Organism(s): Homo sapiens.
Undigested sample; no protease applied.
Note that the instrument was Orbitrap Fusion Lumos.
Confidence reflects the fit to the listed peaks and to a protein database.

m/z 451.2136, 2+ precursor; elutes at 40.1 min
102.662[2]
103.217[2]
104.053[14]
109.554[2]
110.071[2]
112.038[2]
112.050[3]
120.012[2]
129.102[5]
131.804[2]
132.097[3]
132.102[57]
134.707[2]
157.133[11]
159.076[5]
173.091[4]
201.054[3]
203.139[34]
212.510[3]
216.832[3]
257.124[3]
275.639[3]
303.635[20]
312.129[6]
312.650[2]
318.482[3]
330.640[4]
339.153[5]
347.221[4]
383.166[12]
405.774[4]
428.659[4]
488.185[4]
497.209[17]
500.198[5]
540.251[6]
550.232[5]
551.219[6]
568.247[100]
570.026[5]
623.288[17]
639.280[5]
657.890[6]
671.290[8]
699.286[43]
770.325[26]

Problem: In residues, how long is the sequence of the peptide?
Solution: Length: 9 residues.

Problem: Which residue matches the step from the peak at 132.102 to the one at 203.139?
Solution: The spacing comes out at 71.037. That corresponds to alanine (A), residue mass 71.037.

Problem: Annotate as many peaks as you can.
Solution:
132.102: y1
203.139: y2
312.129: b3
383.166: b4
497.209: b5
568.247: b6
699.286: b7
770.325: b8
550.232: b6-H2O
551.219: b6-NH3
540.251: a6
671.290: a7
257.124: internal ANA
104.053: immonium M
110.071: immonium H

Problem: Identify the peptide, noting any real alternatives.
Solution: SSHANAMAL
Estimated probability: 0.99

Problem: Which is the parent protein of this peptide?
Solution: TNFAIP3-interacting protein 1 (TNIP1, Q15025), residues 139 to 147.

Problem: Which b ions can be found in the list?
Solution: b3, b4, b5, b6, b7 and b8.